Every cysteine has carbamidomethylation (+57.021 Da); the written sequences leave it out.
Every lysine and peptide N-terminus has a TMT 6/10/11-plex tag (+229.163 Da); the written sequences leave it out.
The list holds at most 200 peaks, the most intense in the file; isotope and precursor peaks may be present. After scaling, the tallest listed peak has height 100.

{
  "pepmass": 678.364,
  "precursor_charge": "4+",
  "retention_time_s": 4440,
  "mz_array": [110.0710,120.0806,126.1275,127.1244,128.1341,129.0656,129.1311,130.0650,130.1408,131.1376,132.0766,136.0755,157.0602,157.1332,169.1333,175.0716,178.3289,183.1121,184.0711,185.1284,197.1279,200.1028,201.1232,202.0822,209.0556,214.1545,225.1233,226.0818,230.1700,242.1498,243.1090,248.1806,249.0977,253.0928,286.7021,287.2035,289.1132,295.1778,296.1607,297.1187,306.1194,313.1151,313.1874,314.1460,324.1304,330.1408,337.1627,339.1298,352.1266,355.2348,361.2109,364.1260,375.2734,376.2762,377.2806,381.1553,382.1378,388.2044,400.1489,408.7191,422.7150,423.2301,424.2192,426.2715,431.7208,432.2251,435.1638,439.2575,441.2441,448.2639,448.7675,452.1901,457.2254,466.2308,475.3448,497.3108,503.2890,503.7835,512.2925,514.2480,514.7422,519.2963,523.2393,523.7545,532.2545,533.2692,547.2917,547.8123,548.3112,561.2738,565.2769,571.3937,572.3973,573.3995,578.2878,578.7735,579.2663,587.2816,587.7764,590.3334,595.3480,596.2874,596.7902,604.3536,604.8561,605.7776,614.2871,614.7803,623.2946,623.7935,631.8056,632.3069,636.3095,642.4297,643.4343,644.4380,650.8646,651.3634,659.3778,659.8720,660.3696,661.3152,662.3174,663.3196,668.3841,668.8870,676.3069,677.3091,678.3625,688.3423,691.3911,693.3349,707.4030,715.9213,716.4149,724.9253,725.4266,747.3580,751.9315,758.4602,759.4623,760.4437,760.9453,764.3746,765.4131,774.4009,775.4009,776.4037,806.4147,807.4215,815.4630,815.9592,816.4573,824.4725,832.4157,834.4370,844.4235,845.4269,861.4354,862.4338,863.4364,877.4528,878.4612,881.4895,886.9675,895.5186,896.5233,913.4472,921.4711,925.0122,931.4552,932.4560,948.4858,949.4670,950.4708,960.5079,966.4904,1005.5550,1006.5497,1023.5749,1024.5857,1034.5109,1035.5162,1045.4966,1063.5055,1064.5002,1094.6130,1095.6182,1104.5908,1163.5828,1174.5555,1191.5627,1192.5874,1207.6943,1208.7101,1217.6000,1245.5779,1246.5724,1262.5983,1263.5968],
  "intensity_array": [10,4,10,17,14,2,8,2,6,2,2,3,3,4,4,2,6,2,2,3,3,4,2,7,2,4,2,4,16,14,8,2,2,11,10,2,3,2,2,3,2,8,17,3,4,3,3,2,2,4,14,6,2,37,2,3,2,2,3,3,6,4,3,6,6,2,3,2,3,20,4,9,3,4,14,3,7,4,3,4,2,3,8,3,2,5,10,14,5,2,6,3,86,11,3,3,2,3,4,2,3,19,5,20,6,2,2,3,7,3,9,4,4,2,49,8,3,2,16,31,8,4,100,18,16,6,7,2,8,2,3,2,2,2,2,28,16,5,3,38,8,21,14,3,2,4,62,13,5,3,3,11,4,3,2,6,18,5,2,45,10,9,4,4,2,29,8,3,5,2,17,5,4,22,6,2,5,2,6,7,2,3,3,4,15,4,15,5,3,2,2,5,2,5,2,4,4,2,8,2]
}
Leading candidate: MWDLSSNQAIQIAQHDAPVK
Confidence: confident, 99%
Theoretical neutral mass: 2709.4314 Da
Explained intensity: 80%
Bond coverage: 19 of 19
Protein match: mRNA export factor RAE1 (RAE1, P78406)
Protein positions: 112-131
Measured neutral mass: 2709.427 Da
Fragment ions:
110.0710 → imm. H
126.1275 → reporter
127.1244 → reporter
128.1341 → reporter
129.1311 → reporter
130.1408 → reporter
131.1376 → reporter
157.0602 → internal SS-18
157.1332 → internal AI-28
169.1333 → internal PV-28
175.0716 → internal SS
183.1121 → internal LS-18
184.0711 → internal SN-18
185.1284 → internal AI
197.1279 → internal PV
200.1028 → internal QA
201.1232 → internal LS
202.0822 → internal SN
214.1545 → internal IQ-28
230.1700 → cleaved tag
242.1498 → internal IQ
243.1090 → internal NQ
253.0928 → internal HD
286.7021 → y3^2+
287.2035 → y3^2+ isotope
289.1132 → internal SSN
313.1874 → internal QAI
314.1460 → internal NQA
324.1304 → internal HDA
330.1408 → internal SNQ
337.1627 → internal AQH
355.2348 → internal IQI
361.2109 → b1
376.2762 → y1
377.2806 → y1 isotope
426.2715 → internal AIQI
439.2575 → y6-18^2+
441.2441 → internal QAIQ
448.2639 → y6^2+
448.7675 → y6^2+ isotope
452.1901 → internal AQHD
475.3448 → y2
503.2890 → y7-18^2+
503.7835 → y7-17^2+
512.2925 → y7^2+
519.2963 → a2
547.2917 → b2
547.8123 → y8^2+
548.3112 → y8^2+ isotope
572.3973 → y3
573.3995 → y3 isotope
595.3480 → y9-18^2+
604.3536 → y9^2+
604.8561 → y9^2+ isotope
643.4343 → y4
644.4380 → y4 isotope
659.3778 → y10-18^2+
659.8720 → y10-17^2+
660.3696 → y10-17^2+ isotope
662.3174 → b3
663.3196 → b3 isotope
668.3841 → y10^2+
668.8870 → y10^2+ isotope
678.3625 → precursor^4+
715.9213 → y11-18^2+
716.4149 → y11-17^2+
724.9253 → y11^2+
725.4266 → y11^2+ isotope
751.9315 → y12-17^2+
758.4602 → y5
759.4623 → y5 isotope
760.4437 → y12^2+
760.9453 → y12^2+ isotope
775.4009 → b4
776.4037 → b4 isotope
815.4630 → y13-18^2+
815.9592 → y13-17^2+
816.4573 → y13-17^2+ isotope
824.4725 → y13^2+
834.4370 → a5
844.4235 → b5-18
845.4269 → b5-18 isotope
862.4338 → b5
863.4364 → b5 isotope
881.4895 → y14^2+
895.5186 → y6
896.5233 → y6 isotope
921.4711 → a6
925.0122 → y15^2+
931.4552 → b6-18
932.4560 → b6-18 isotope
949.4670 → b6
950.4708 → b6 isotope
1006.5497 → y7-17
1023.5749 → y7
1024.5857 → y7 isotope
1034.5109 → b16^2+
1035.5162 → a7
1045.4966 → b7-18
1063.5055 → b7
1064.5002 → b7 isotope
1094.6130 → y8
1095.6182 → y8 isotope
1191.5627 → b8
1207.6943 → y9
1245.5779 → b9-17
1246.5724 → b9-17 isotope
1262.5983 → b9
1263.5968 → b9 isotope

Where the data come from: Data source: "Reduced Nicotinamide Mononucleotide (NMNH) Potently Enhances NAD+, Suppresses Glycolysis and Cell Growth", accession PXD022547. Origin (species): Homo sapiens. Experimental condition: material: cultured cells. The protease here was trypsin. Note that the data were acquired on Orbitrap Fusion Lumos with HCD fragmentation.